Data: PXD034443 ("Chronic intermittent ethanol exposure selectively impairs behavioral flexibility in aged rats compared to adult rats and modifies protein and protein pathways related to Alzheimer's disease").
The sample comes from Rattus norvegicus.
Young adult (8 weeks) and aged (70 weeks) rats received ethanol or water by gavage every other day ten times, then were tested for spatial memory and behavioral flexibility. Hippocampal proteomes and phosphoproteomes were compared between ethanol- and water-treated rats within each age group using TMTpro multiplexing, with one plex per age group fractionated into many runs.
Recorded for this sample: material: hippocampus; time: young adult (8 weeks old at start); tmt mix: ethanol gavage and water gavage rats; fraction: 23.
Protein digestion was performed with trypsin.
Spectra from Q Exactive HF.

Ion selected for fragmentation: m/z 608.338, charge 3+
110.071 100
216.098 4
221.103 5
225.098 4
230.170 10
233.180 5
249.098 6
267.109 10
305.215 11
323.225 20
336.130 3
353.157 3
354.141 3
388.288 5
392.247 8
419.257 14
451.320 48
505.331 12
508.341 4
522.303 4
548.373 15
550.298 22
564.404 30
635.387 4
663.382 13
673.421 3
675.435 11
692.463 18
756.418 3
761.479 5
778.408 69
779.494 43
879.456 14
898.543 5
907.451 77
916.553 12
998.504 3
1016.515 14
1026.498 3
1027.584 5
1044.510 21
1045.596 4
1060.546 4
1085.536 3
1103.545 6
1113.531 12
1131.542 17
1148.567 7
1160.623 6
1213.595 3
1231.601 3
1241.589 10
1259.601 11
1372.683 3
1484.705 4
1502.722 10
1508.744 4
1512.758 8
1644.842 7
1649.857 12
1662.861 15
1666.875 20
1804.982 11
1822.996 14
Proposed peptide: [TMTpro]-NMIDEHSQLK[TMTpro] (99%)
Mods: a TMTpro tag on the N-terminus and a TMTpro tag on K10
Formula: C66[13C]14H133N17[15N]4O24S
Matched intensity: 77%
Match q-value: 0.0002
Protein: Triple functional domain protein (Trio, F1M0Z1)
Location: 255-264
Species: Rattus norvegicus
Observed mass: 1821.992 Da
Order taken from the database: none
Fragment assignments: 110.071 imm(H), 216.098 SQ internal, 225.098 HS internal, 249.098 EH-H2O internal, 267.109 EH internal, 305.215 tag ion, 336.130 EHS-H2O internal, 353.157 HSQ internal, 354.141 EHS internal, 419.257 b1, 451.320 y1, 522.303 a2, 550.298 b2, 564.404 y2, 635.387 a3, 663.382 b3, 675.435 y3-NH3, 692.463 y3, 761.479 y4-H2O, 778.408 b4, 779.494 y4, 879.456 a5, 898.543 y5-H2O, 907.451 b5, 916.553 y5, 1016.515 a6, 1026.498 b6-H2O, 1027.584 y6-H2O, 1044.510 b6, 1045.596 y6, 1103.545 a7, 1113.531 b7-H2O, 1131.542 b7, 1160.623 y7, 1231.601 a8, 1241.589 b8-H2O, 1259.601 b8, 1372.683 b9, 1822.996 precursor